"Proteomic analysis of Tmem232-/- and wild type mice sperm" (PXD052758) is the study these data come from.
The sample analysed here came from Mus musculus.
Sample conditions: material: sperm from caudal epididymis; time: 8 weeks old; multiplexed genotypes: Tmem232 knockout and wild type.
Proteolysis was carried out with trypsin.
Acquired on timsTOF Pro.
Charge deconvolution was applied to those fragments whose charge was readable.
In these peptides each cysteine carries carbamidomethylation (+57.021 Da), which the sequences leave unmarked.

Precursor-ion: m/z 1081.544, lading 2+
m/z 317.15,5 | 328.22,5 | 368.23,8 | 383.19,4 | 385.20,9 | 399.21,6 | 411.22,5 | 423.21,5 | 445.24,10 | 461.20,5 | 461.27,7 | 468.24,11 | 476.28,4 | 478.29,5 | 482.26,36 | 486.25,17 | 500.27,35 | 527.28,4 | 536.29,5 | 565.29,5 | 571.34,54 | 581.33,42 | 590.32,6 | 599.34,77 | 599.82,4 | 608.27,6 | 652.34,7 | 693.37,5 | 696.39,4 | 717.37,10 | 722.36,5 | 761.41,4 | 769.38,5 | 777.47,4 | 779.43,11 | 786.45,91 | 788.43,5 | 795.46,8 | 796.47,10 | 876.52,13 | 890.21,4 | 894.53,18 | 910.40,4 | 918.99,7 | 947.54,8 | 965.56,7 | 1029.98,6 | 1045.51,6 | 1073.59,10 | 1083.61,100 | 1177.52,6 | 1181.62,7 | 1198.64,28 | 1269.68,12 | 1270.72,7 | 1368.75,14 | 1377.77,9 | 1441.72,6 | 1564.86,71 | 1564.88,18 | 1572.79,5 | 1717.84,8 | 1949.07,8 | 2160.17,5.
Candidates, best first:
* MSLIFEPADLEQASPATVSR (low, 60%)
Annotation: {"b4": 445.24, "y8": 788.43, "y10": 1045.51, "y14": 1441.72, "y16": 1717.84}